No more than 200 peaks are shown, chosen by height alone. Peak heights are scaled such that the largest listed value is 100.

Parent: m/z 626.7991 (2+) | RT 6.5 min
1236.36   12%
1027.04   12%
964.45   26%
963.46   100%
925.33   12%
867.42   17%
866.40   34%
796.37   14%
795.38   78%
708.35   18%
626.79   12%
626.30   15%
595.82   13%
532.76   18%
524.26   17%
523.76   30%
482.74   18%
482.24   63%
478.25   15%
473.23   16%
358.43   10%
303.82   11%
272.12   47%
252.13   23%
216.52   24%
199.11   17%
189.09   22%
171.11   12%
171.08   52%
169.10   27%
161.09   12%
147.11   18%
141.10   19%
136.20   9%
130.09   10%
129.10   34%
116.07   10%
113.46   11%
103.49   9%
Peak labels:
* 129.10 = y1-H2O
* 130.09 = y1-NH3
* 141.10 = internal-PA-CO
* 147.11 = y1
* 161.09 = a2
* 169.10 = internal-PA
* 171.08 = b2-H2O
* 171.11 = internal-TP-CO
* 189.09 = b2
* 199.11 = internal-TP
* 272.12 = b3-H2O
* 473.23 = y9-H2O++
* 478.25 = y4
* 482.24 = y9++
* 482.74 = y9++ 13C
* 523.76 = y10-H2O++
* 524.26 = y10-H2O++ 13C
* 532.76 = y10++
* 708.35 = y6
* 795.38 = y7
* 866.40 = y8
* 963.46 = y9
Top candidate: TSTPASTETTEK
Reliability: 99%
Molecular formula: C50H85N13O24; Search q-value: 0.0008; From protein: Uncharacterized protein (H312_00434, A0A059F4Y8); Protein positions: 39-50; Protein's organism: Anncaliia algerae; Order not fixed by the main ion series: T1-S2, T7-E8, T9-E11

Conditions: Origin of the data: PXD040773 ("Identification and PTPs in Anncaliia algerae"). The sample is from Anncaliia algerae. Sample conditions: material: purified polar tubes from germinated spores; extract: total extract: 2.5% SDS with 100 mM DTT. The proteins underwent trypsin digestion. How were the spectra acquired? On Q Exactive HF, using HCD.